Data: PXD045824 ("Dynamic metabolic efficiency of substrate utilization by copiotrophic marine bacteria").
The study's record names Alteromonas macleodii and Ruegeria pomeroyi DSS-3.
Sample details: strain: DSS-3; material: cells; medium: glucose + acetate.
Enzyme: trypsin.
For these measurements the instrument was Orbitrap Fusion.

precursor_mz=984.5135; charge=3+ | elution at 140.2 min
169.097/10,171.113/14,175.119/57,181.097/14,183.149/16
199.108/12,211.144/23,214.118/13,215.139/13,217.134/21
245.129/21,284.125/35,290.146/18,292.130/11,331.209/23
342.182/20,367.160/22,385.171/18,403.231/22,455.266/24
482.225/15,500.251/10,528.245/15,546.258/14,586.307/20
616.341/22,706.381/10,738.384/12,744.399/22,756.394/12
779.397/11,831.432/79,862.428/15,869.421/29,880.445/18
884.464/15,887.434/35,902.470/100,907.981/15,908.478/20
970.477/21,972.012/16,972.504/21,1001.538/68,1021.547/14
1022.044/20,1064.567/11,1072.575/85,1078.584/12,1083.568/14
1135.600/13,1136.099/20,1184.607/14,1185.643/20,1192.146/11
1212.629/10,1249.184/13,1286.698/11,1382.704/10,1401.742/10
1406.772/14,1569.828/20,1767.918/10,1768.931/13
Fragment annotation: int(PA) 169.097, int(AV) 171.113, y1 175.119, int(TP-H2O) 181.097, int(PI-CO) 183.149, int(TP) 199.108, int(PI) 211.144, int(NV) 214.118, int(TL) 215.139, int(PF-CO) 217.134, int(PF) 245.129, b3-H2O 284.125, y2 290.146, int(PFP) 342.182, int(TPAD) 385.171, y3 403.231, int(PFPI) 455.266, int(PTPAD) 482.225, b5-H2O 528.245, b5 546.258, int(PFPIM) 586.307, y5 616.341, b7-H2O 738.384, y6 744.399, b7 756.394, y7 831.432, b8-H2O 869.421, y17 2+ 884.464, b8 887.434, y8 902.470, y9 1001.538, y10 1072.575, b11 1184.607, y12 1286.698, b13 1382.704, y13 1401.742, y15 1569.828, y17 1767.918, y17 13C 1768.931
Leading candidate: EATPFPIMPSLPTPADTLAVASQNVLDR
Match confidence: high, 99%
Could also be: nothing close
Modified residues: none
Formula: C131H211N33O42S
Calculated mass: 2950.5110 Da
Precursor mass error: +2.6 ppm
Explained intensity: 72%
Protein: Paraquat-inducible protein, putative (SPO1249, Q5LU11)
Order not fixed by the main ion series: E1-F5, P6-I7, P9-L11, P12-T13, P14-A15, T17-L18, N24-V25